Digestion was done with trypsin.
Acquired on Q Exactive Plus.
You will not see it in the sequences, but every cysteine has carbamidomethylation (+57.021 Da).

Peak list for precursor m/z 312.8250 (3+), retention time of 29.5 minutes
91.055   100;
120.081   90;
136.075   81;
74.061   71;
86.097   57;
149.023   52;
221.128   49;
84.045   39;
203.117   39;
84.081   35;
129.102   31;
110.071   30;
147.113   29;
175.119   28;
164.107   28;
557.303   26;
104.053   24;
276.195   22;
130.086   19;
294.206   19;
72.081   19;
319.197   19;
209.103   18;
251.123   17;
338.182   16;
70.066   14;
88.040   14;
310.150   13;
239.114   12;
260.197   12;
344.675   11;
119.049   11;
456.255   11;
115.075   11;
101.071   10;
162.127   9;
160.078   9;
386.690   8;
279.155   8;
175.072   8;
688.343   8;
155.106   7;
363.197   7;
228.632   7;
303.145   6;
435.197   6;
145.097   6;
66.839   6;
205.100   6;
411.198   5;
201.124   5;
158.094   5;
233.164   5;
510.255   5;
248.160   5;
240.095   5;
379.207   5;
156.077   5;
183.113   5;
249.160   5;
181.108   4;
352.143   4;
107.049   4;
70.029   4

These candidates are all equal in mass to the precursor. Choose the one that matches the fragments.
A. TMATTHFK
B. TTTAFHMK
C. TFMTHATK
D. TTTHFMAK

C. b and y ions matched to peaks: 2 for A, 2 for B, 10 for C and 2 for D.

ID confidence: 0.99
Matched peaks:
147.113: y1 +K
74.061: y1++
248.160: y2 +T
319.197: y3 +A
456.255: y4 +H
228.632: y4++
557.303: y5 +T
279.155: y5++
688.343: y6 +M
344.675: y6++
129.102: y1-H2O
130.086: y1-NH3
221.128: a2
310.150: internal-THA
411.198: internal-THAT
84.081: immonium K-NH3
104.053: immonium M
110.071: immonium H
120.081: immonium F